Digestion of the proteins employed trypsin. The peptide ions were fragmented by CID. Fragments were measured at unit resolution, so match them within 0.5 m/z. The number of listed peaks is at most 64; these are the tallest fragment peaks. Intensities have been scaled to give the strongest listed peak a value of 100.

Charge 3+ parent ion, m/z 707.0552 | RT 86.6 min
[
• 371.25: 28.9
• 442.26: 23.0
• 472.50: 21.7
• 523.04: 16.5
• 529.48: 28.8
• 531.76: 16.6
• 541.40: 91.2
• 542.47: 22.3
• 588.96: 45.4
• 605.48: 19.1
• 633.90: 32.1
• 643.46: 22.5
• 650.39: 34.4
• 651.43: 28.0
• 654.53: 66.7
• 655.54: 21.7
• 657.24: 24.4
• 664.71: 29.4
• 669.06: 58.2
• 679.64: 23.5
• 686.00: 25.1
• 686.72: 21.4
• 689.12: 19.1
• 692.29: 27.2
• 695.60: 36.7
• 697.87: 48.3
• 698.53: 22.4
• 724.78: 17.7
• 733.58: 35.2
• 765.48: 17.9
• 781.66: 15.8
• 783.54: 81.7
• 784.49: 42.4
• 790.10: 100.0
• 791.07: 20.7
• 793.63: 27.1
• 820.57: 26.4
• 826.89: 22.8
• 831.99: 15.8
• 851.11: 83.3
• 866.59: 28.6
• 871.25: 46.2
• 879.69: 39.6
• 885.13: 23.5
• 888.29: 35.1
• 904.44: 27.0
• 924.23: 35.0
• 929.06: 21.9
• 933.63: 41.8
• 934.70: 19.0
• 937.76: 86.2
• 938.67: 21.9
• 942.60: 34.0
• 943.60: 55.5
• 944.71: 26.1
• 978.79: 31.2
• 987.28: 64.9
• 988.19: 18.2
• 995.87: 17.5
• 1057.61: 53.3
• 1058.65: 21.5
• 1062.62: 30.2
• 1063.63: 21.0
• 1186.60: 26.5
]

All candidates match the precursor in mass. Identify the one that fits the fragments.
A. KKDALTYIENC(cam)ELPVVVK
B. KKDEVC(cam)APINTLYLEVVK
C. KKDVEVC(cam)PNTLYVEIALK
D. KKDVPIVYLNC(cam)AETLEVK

A; KKDALTYIENC(cam)ELPVVVK. Compare the matched b and y ions: 22 for A, 4 for B, 3 for C and 9 for D.

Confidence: 0.99
Fragment ions: 541.40 y5 | 654.53 y6 | 783.54 y7 | 943.60 y8 | 472.50 y8++ | 1057.61 y9 | 529.48 y9++ | 1186.60 y10 | 650.39 y11++ | 664.71 y17+++ | 820.57 b7 | 933.63 b8 | 1062.62 b9 | 531.76 b9++ | 588.96 b10++ | 669.06 b11++ | 733.58 b12++ | 790.10 b13++ | 888.29 b15++ | 937.76 b16++ | 987.28 b17++ | 765.48 y7-H2O | 523.04 b9-H2O++ | 542.47 y5 13C | 655.54 y6 13C | 784.49 y7 13C | 934.70 b8 13C | 944.71 y8 13C | 1058.65 y9 13C | 1063.63 b9 13C